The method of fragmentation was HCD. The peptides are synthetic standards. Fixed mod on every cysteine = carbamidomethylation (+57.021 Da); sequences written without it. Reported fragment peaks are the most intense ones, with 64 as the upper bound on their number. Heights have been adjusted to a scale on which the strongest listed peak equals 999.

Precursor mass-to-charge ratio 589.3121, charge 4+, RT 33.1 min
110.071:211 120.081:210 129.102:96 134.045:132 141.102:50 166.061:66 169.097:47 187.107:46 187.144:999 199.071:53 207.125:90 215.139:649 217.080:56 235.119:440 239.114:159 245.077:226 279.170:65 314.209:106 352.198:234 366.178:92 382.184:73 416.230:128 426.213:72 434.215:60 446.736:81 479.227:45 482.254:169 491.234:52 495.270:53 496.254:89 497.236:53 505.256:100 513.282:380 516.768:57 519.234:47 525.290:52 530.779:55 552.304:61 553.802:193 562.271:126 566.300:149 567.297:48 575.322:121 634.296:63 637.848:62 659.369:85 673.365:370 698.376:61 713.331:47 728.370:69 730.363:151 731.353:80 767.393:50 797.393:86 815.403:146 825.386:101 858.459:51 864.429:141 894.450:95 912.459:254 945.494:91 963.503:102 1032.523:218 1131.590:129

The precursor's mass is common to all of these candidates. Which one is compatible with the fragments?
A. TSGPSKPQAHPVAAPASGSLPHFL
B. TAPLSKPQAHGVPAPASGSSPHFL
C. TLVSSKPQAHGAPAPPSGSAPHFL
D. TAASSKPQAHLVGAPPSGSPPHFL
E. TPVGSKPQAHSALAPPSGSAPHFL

Candidate C, TLVSSKPQAHGAPAPPSGSAPHFL. Series b and y, matched ions: 5 for A, 3 for B, 13 for C, 3 for D and 9 for E.

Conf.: confident
Peak labels:
| m/z | ion |
|---|---|
| 110.071 | imm. H |
| 120.081 | imm. F |
| 141.102 | int(AP-CO) |
| 169.097 | int(AP) |
| 187.107 | int(VS) |
| 187.144 | a2 |
| 207.125 | int(PH-CO) |
| 215.139 | b2 |
| 235.119 | int(PH) |
| 279.170 | y2 |
| 314.209 | b3 |
| 382.184 | int(PHF) |
| 416.230 | y3 |
| 434.215 | int(PQAH) |
| 491.234 | int(PQAHG) |
| 495.270 | y4-H2O |
| 496.254 | y10-H2O++ |
| 497.236 | int(PPSGSA) |
| 505.256 | y10++ |
| 513.282 | y4 |
| 525.290 | b10++ |
| 553.802 | b11++ |
| 562.271 | int(PQAHGA) |
| 637.848 | b13++ |
| 673.365 | b14++ |
| 728.370 | y7 |
| 797.393 | y8-H2O |
| 815.403 | y8 |
| 894.450 | y9-H2O |
| 912.459 | y9 |